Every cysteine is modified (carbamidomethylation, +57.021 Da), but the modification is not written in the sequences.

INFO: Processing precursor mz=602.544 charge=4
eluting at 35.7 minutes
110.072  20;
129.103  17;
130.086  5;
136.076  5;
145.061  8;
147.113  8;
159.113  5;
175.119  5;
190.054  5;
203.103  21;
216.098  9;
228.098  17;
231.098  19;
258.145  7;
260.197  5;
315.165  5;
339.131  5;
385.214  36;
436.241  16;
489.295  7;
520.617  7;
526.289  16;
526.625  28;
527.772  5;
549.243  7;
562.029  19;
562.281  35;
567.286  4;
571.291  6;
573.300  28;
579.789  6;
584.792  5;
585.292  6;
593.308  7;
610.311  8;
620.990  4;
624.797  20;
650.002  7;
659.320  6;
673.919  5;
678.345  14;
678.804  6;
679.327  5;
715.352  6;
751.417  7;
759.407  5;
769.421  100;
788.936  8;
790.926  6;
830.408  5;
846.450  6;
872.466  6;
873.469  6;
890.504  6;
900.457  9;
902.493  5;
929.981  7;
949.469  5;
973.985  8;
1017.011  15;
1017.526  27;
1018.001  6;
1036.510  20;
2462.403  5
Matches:
  GSTESSDYLRVASGPMPVHTTSK [secure, 99%]
PTMs: none
Calculated mass: 2406.1485 Da
Matched intensity: 60%
Measured neutral mass: 2406.147 Da
Fragment annotation: 147.113 y1+, 436.241 y4+, 573.300 y5+, 769.421 y7+, 385.214 y7++, 900.457 y8+, 527.772 y10++, 571.291 y11++, 790.926 y15++, 872.466 y16++, 929.981 y17++, 1017.011 y19++, 678.345 y19+++, 145.061 b2+, 129.103 y1-H2O+, 130.086 y1-NH3+, 751.417 y7-H2O+, 562.281 y11-H2O++, 228.098 b3-H2O+, 624.797 b12-H2O++, 203.103 TT internal, 216.098 ASG internal, 231.098 TE internal, 258.145 VAS internal, 315.165 VASG internal, 110.072 H immonium, 136.076 Y immonium

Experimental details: The sample is from Homo sapiens. Peptides were produced with trypsin as the protease. MS2 fragmentation method: HCD.